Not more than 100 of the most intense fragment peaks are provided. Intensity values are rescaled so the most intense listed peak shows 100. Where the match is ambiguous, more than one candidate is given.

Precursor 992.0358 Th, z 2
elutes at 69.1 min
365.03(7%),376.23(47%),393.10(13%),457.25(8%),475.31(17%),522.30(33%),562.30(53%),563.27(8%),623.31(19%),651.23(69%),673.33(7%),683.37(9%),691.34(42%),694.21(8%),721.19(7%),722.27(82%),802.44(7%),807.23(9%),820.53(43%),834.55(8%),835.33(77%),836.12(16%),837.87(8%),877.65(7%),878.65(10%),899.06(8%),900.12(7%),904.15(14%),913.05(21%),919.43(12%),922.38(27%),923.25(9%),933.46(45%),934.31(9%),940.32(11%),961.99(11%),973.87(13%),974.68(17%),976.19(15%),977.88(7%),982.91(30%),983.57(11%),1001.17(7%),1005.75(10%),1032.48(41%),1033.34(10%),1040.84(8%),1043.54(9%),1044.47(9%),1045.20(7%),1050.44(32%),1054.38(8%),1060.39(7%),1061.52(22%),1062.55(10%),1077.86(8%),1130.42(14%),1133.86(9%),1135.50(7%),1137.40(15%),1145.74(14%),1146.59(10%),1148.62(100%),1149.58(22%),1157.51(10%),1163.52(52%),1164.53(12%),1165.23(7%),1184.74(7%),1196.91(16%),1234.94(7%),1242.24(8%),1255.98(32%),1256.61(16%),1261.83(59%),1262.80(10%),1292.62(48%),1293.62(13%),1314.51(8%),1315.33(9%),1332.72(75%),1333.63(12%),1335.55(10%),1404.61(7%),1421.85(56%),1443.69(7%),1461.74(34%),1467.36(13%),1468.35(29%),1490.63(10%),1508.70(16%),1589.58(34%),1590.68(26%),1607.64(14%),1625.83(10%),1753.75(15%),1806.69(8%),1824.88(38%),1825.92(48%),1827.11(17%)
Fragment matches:
y1	376.23
y2	475.31
y3	562.30
y4	691.34
y5	820.53
y6	933.46
y7	1061.52
y8	1148.62
y9	1261.83
y10	1332.72
y11	1461.74
b1	393.10
b2	522.30
b3	651.23
b4	722.27
b5	835.33
b6	922.38
b7	1050.44
b8	1163.52
b9	1292.62
b11	1508.70
b12	1607.64
y2-H2O	457.25
y4-H2O	673.33
y5-H2O	802.44
y7-H2O	1043.54
y11-H2O	1443.69
b7-H2O	1032.48
b10-NH3	1404.61
b11-H2O	1490.63
a1	365.03
a3	623.31
a4	694.21
a8	1135.50
prec-H2O^2	982.91
y3 13C	563.27
b6 13C	923.25
y6 13C	934.31
b7-H2O 13C	1033.34
y7 13C	1062.55
y8 13C	1149.58
b8 13C	1164.53
y9 13C	1262.80
b9 13C	1293.62
y10 13C	1333.63
Candidates, best first:
#1 [TMT6plex]-YEEALSQLEESVK[TMT6plex], 99%
PTMs: a TMT 6/10/11-plex tag on the N-terminus and a TMT 6/10/11-plex tag on K13 | Elemental formula: C82[13C]8H145N17[15N]2O30 | Precursor mass error: -2.2 ppm | Backbone bonds with an ion: 12 of 12 | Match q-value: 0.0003 | Organism: Homo sapiens | Precursor neutral mass: 1982.057 Da | Order taken from the database: none

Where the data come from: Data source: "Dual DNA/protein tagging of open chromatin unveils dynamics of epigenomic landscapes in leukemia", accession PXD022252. Species: Homo sapiens. The study introduces iDAPT, a combined transposase/peroxidase method that tags DNA and proteins at accessible chromatin, and uses iDAPT-MS to identify proteins bound to open chromatin. It was applied to human leukemia cell lines, including granulocytic differentiation of acute promyelocytic leukemia cells. Conditions are multiplexed by TMT labelling within each run. Experimental condition: material: nuclear lysate; extract: streptavidin enrichment of biotin-tagged chromatin proteins. Proteins were digested with trypsin. Instrument: LTQ Orbitrap; fragmentation: CID. Fragment tolerance: 0.5 m/z.